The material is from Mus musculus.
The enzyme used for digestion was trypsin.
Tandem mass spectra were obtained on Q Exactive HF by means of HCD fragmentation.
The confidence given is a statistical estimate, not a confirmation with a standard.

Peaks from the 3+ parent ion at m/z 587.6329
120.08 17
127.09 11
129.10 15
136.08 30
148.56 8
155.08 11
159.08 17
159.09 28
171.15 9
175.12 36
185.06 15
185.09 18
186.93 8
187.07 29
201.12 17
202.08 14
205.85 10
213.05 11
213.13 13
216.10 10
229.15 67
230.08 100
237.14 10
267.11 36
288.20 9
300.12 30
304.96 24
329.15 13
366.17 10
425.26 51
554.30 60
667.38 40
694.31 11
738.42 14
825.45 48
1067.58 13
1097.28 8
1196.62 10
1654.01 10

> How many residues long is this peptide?
15 amino acid residues.

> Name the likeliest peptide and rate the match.
DNVVHELESALEHLR
P(correct): 0.99

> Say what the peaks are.
mz,ion
159.08,int(SA)
175.12,y1
202.08,a2
213.05,b2-NH3
213.13,y3++
230.08,b2
237.14,int(VH)
267.11,int(HE)
288.20,y2
329.15,b3
366.17,int(VHE)
425.26,y3
554.30,y4
667.38,y5
694.31,b6
738.42,y6
825.45,y7
1067.58,y9
1196.62,y10

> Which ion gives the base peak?
Peak m/z 230.08 -> b2: the first 2 residues (DN), charge 1+.